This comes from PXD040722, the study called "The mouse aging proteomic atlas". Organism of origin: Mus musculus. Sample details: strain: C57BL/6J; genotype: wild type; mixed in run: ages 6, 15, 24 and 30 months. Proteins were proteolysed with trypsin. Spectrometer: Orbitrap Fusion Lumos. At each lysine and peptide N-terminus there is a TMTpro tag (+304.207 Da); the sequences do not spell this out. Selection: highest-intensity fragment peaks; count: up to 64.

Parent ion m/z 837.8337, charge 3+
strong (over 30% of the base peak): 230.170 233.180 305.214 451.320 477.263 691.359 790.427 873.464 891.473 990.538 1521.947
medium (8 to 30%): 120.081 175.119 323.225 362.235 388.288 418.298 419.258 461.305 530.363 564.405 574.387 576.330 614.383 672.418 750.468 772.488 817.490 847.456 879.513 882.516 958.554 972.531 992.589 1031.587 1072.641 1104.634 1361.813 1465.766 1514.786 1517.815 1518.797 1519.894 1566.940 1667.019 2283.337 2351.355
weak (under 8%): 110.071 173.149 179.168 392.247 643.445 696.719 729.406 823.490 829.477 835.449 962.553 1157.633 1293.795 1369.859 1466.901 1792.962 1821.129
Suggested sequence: GDVDVTVPKLEGELK 0.99
Modifications: only the fixed ones
Precursor mass error: +0.6 ppm
Matched intensity: 58%
Backbone bonds with an ion: 12 of 14
From protein: AHNAK nucleoprotein (Ahnak, E9Q616)
Residues: 2117-2131
Observed mass: 2510.479 Da
Assigned peaks: 305.214 is whole tag | 362.235 is b1 | 451.320 is y1 | 477.263 is b2 | 530.363 is internal PK | 564.405 is y2 | 576.330 is b3 | 643.445 is internal PKL | 691.359 is b4 | 750.468 is y4 | 772.488 is internal PKLE | 790.427 is b5 | 873.464 is b6-H2O | 879.513 is y5 | 891.473 is b6 | 958.554 is internal PKLEGE | 972.531 is b7-H2O | 990.538 is b7 | 992.589 is y6 | 1519.894 is b9 | 1521.947 is y8 | 1821.129 is y11